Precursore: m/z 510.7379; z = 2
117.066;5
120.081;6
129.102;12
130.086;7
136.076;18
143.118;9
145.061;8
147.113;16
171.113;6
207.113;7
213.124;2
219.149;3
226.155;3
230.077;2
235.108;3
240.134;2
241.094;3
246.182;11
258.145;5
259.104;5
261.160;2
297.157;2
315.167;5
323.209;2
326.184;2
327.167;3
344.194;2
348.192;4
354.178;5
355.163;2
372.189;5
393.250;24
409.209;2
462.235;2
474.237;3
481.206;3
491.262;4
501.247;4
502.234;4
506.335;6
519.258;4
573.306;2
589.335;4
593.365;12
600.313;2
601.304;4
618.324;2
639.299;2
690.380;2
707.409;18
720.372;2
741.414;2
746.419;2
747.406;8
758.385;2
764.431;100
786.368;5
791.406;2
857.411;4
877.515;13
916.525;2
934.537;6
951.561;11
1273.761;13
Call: YAFETFDK
ID confidence: secure, 99%
Competing matches: -
Mods: none | Backbone bonds with an ion: 5 of 7 | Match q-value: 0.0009 | Protein match: EF-hand domain-containing protein (g.18543, A0A1B6G1B8) | Position in protein: 122-129 | Precursor neutral mass: 1019.461 Da | Stretches of unproven order: E4-T5, F6-D7
Assignments:
117.066;5 <?>
120.081;6 <F immonium>
129.102;12 <y1-H2O>
130.086;7 <y1-NH3>
136.076;18 <Y immonium>
143.118;9 <?>
145.061;8 <?>
147.113;16 <y1>
171.113;6 <?>
207.113;7 <a2>
213.124;2 <?>
219.149;3 <?>
226.155;3 <?>
230.077;2 <?>
235.108;3 <b2>
240.134;2 <?>
241.094;3 <?>
246.182;11 <?>
258.145;5 <?>
259.104;5 <?>
261.160;2 <?>
297.157;2 <?>
315.167;5 <?>
323.209;2 <?>
326.184;2 <?>
327.167;3 <?>
344.194;2 <?>
348.192;4 <?>
354.178;5 <a3>
355.163;2 <?>
372.189;5 <?>
393.250;24 <?>
409.209;2 <y3>
462.235;2 <?>
474.237;3 <?>
481.206;3 <?>
491.262;4 <?>
501.247;4 <?>
502.234;4 <?>
506.335;6 <?>
519.258;4 <?>
573.306;2 <?>
589.335;4 <?>
593.365;12 <?>
600.313;2 <?>
601.304;4 <?>
618.324;2 <?>
639.299;2 <y5>
690.380;2 <?>
707.409;18 <?>
720.372;2 <?>
741.414;2 <?>
746.419;2 <?>
747.406;8 <?>
758.385;2 <?>
764.431;100 <?>
786.368;5 <y6>
791.406;2 <?>
857.411;4 <y7>
877.515;13 <?>
916.525;2 <?>
934.537;6 <?>
951.561;11 <?>
1273.761;13 <?>
Looks chimeric with: SGLGNSIFVK/2 at m/z 511.29, with b2 145.061, y2 246.182, b3 258.145, b4 315.167, y3 393.250, y4 506.335, y5 593.365, y6 707.409, y7 764.431, y8 877.515, y9 934.537

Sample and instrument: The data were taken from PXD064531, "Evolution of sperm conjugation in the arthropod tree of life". enzyme=trypsin. For these measurements the instrument was Orbitrap Fusion Lumos.